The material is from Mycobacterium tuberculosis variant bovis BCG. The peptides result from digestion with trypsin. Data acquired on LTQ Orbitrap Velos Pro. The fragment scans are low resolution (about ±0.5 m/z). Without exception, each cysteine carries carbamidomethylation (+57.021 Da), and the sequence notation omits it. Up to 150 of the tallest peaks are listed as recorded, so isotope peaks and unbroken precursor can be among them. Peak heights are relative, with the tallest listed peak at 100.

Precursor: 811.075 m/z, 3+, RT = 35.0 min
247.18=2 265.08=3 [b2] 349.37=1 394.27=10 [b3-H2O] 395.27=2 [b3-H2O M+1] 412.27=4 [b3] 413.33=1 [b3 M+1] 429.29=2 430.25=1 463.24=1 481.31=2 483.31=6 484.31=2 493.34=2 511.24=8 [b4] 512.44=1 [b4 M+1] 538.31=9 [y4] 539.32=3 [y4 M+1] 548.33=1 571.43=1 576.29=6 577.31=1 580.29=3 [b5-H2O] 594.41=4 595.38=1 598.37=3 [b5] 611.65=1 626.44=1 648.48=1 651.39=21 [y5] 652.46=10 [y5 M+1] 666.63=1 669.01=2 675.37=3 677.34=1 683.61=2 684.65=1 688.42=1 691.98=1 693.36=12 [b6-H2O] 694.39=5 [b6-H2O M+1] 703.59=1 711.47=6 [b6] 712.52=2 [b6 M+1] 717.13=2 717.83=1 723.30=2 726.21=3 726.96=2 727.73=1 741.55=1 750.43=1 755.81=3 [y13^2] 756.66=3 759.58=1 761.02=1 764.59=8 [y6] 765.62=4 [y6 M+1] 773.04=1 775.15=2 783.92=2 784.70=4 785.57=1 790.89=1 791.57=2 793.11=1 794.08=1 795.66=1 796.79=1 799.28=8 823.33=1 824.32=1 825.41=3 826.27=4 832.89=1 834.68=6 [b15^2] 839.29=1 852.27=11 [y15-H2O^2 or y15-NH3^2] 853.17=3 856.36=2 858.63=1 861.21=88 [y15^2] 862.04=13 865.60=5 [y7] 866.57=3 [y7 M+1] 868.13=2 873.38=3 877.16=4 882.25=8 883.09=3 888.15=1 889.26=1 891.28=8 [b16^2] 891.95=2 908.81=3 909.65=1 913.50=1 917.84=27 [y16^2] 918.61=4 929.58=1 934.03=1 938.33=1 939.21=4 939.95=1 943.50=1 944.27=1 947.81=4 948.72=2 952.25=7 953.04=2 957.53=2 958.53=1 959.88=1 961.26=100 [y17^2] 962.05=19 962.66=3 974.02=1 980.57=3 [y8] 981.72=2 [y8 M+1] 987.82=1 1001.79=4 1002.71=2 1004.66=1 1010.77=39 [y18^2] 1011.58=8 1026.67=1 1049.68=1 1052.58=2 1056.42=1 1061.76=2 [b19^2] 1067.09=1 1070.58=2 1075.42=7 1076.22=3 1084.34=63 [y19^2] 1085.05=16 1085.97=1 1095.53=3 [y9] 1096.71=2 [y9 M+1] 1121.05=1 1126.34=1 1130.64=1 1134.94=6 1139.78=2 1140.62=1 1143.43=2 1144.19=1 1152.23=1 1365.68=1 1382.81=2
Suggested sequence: YTFVSIPLKGDDDDTILNNYK (almost certain)
Mods: none
Elemental formula: C110H167N25O37
Monoisotopic mass: 2430.1955 Da
Share of listed intensity explained: 63%
Bonds covered: 13 of 20
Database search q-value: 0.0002
Precursor neutral mass: 2430.203 Da